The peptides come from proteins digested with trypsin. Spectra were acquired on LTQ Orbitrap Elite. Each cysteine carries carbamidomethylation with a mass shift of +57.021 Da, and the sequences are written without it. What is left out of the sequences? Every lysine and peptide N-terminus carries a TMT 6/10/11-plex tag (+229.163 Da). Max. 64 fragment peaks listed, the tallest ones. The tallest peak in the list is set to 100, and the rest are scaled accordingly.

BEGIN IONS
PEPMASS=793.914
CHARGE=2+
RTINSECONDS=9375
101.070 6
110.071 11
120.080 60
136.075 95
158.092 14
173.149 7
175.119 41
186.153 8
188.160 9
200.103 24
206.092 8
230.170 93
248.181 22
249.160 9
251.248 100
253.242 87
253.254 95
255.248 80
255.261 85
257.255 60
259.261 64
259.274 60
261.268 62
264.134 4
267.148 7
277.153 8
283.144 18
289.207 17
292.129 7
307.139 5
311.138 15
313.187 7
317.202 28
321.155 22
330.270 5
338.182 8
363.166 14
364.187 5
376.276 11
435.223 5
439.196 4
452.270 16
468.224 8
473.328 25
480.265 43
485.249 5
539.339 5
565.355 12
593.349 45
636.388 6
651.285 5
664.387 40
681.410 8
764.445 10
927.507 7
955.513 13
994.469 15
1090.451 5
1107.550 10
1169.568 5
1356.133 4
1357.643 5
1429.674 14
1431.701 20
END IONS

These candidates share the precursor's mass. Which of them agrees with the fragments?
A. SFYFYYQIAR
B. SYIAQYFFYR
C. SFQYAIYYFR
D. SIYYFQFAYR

It's B: SYIAQYFFYR. The matched b and y ions number 2 for A, 9 for B, 3 for C and 5 for D.

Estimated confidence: 99%
Marked peaks: 175.12 [y1], 338.18 [y2], 485.25 [y3], 994.47 [y7], 317.20 [b1], 480.27 [b2], 593.35 [b3], 664.39 [b4], 955.51 [b6], 158.09 [y1-NH3], 321.16 [y2-NH3], 468.22 [y3-NH3], 289.21 [a1], 452.27 [a2], 565.36 [a3], 636.39 [a4], 927.51 [a6], 313.19 [IAQ internal], 363.17 [AQY internal], 439.20 [QYF internal], 101.07 [imm. Q], 120.08 [imm. F], 136.08 [imm. Y], 230.17 [whole tag]